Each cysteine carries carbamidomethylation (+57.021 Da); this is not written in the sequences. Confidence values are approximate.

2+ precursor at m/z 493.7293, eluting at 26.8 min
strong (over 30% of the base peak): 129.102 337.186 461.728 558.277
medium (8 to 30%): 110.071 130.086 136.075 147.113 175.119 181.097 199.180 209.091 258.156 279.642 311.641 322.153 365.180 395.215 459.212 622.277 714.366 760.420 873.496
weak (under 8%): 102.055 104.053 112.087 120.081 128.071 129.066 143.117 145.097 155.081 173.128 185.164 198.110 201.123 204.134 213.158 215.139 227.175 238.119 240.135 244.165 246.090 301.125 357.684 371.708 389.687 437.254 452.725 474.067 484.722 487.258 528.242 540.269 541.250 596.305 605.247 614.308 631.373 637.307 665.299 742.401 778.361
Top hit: (pyro)-QPGVYHM(ox)R
ID confidence: 0.99
Modified residues: cyclisation to pyroglutamate on the N-terminus and oxidation on M7 | Formula: C43H63N13O12S | Cleavages seen: 5 of 7 | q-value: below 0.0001 | Protein: Ricin B lectin domain-containing protein (AXG93_2646s1090, A0A176W4Q4) | Taxon: Marchantia polymorpha | Order not fixed by the main ion series: Q1-P2, G3-V4
Peak annotations:
- y1, 175.119
- y2, 322.153
- y3, 459.212
- y4, 622.277
- y4++, 311.641
- y6, 778.361
- y6++, 389.687
- b2, 209.091
- b4, 365.180
- b5, 528.242
- b6, 665.299
- y2-CH4SO, 258.156
- y3-CH4SO, 395.215
- y4-CH4SO, 558.277
- y4-NH3, 605.247
- y4-CH4SO++, 279.642
- y6-CH4SO, 714.366
- y6-CH4SO++, 357.684
- a2, 181.097
- a3, 238.119
- a4, 337.186
- a6, 637.307
- precursor-CH4SO++, 461.728
- precursor-H2O++, 484.722
- imm. M, 104.053
- imm. H, 110.071
- imm. R-NH3, 112.087
- imm. Y, 136.075

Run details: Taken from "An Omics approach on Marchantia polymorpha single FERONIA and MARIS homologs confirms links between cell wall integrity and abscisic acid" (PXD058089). The origin of the sample is Marchantia polymorpha. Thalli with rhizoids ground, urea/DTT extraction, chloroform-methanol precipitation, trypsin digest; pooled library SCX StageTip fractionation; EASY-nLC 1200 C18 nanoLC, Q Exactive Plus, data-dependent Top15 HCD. Sample details: run type: fraction series; material: thallus with rhizoids; pooled conditions: Tak-1, Tak-2, Mpfer-1, Mpmri-1; extract: strong cation exchange fractionation; fraction: SCX fraction 8. Digested with trypsin. Fragment spectra were generated by HCD and measured on Q Exactive Plus.